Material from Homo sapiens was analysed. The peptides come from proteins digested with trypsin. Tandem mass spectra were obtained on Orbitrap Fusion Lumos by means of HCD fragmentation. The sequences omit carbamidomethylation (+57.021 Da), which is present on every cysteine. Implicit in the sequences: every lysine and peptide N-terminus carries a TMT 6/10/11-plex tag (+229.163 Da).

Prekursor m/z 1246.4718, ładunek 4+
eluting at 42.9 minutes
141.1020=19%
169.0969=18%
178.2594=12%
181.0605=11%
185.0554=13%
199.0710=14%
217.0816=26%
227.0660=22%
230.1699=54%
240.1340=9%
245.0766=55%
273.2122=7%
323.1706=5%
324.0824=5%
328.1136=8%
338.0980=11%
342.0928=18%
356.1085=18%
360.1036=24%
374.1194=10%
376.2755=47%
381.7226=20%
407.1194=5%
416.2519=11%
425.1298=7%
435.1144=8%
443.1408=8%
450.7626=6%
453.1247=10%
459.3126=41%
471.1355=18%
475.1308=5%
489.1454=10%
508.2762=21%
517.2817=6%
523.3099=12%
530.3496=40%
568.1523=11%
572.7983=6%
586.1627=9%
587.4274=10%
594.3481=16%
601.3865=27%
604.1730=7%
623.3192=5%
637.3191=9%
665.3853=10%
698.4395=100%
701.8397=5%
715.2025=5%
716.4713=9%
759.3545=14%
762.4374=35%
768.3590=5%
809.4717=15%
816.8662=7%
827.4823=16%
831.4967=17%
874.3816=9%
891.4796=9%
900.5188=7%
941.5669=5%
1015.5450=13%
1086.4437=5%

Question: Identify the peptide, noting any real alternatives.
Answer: KEDS(+79.97)DEEEDDDS(+79.97)EEDEEDDEDEDEDEDEIEPAAM(+15.99)K
Match confidence: 99%
Other contenders: none close

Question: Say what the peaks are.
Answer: y5-CH4SO 698.4395; tag ion 230.1699; y1 376.2755; y2-CH4SO 459.3126; y3-CH4SO 530.3496; y5 762.4374; y4-CH4SO 601.3865; int. EDD 360.1036; b5-H3PO4(2+) 508.2762; y5(2+) 381.7226; int. EDD-H2O 342.0928; int. DEE-H2O 356.1085; b3 831.4967; y3 594.3481; y6-CH4SO 827.4823; b9-H3PO4(2+) 759.3545; b5-H3PO4 1015.5450; y2 523.3099; b3(2+) 416.2519; int. EEDD 489.1454; int. DEE 374.1194; y4 665.3853; b1 587.4274; y6 891.4796; b2 716.4713; int. PAA 240.1340; b7-H3PO4(2+) 637.3191; b11-H3PO4(2+) 874.3816; b10-H3PO4(2+) 816.8662; b4-H3PO4 900.5188; b6-H3PO4(2+) 572.7983; b4-H3PO4(2+) 450.7626; b8-H3PO4(2+) 701.8397; int. EDDD 475.1308